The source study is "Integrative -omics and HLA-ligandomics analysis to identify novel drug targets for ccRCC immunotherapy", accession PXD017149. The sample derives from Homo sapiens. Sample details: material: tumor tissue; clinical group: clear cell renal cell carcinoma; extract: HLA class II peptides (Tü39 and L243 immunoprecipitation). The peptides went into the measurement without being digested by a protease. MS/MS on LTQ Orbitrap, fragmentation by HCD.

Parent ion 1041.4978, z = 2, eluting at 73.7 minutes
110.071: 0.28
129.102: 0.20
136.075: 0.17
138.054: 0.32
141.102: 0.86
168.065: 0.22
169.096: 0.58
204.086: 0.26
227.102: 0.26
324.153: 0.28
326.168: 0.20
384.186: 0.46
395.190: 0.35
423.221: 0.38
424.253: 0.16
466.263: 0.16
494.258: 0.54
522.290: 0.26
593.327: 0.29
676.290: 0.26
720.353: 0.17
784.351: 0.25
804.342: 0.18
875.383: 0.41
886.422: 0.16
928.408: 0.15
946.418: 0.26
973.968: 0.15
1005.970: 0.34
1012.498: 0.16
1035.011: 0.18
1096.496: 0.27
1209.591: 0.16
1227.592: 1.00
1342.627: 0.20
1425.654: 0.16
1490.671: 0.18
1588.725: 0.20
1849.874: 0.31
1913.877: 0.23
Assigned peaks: y3 (384.186), y5 (676.290), y6 (804.342), y7 (875.383), y8 (946.418), y11 (1227.592), y12 (1342.627), y14 (1588.725), y17 (1913.877), y18++ (1005.970), b2 (169.096), b4 (395.190), b5 (494.258), b6 (593.327), y8-H2O (928.408), y11-H2O (1209.591), y13-CH4SO (1425.654), y18-CH4SO++ (973.968), a2 (141.102), a5 (466.263), internal PE (227.102), internal PPE (324.153), internal PEV (326.168), internal PPEV (423.221), internal PALAA (424.253), internal PPEVV (522.290), H immonium (110.071), Y immonium (136.075)
ID: APPEVVM(+15.99)DPALAAQYEHDL
Estimated probability: 0.99
Runners-up: none found
Modified residues: oxidation on M7; Molecular formula: C92H140N22O31S; Calculated mass: 2080.9776 Da; Precursor mass error: +1.7 ppm; Explained intensity: 77%; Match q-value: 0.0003; Protein: GTP-binding nuclear protein Ran (RAN, P62826); Residues: 183-201; Taxon: Homo sapiens; Observed mass: 2080.981 Da